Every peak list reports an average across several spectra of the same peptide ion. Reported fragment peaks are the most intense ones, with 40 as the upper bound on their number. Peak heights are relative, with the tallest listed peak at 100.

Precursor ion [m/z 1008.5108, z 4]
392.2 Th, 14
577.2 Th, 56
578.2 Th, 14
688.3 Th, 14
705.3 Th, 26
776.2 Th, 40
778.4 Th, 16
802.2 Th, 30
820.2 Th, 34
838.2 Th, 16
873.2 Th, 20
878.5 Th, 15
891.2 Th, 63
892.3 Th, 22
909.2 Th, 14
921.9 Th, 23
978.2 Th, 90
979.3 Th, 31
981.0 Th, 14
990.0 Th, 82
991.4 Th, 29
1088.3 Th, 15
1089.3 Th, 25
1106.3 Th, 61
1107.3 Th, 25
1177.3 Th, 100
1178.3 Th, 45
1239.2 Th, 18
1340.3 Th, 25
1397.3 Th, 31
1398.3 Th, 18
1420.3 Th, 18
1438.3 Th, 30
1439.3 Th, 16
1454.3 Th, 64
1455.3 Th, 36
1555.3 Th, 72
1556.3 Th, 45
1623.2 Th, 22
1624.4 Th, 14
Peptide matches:
1. KIAC(cam)LSALAAVLAFTAGTSVAATSTVTGGYAQSDAQGQMNK	good
Chemical formula: C172H284N48O59S2
Calculated mass: 4030.0140 Da
Intensity explained: 74%
Bonds covered: 14 of 40
Peak identities:
392.2 y(3)
577.2 y(5)
578.2 y(5) iso1
705.3 y(6)
776.2 y(7)
778.4 y(15)++
873.2 y(8)-H2O
878.5 y(17)++
891.2 y(8)
892.3 y(8) iso1
921.9 y(18)++
978.2 y(9)
979.3 y(9) iso1
1088.3 y(10)-H2O
1089.3 y(10)-NH3
1106.3 y(10)
1107.3 y(10) iso1
1177.3 y(11)
1178.3 y(11) iso1
1340.3 y(12)
1397.3 y(13)
1398.3 y(13) iso1
1454.3 y(14)
1455.3 y(14) iso1
1555.3 y(15)
1556.3 y(15) iso1

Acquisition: Sample organism: Escherichia coli. Fragmentation was carried out by CID. Fragment tolerance: 0.5 m/z.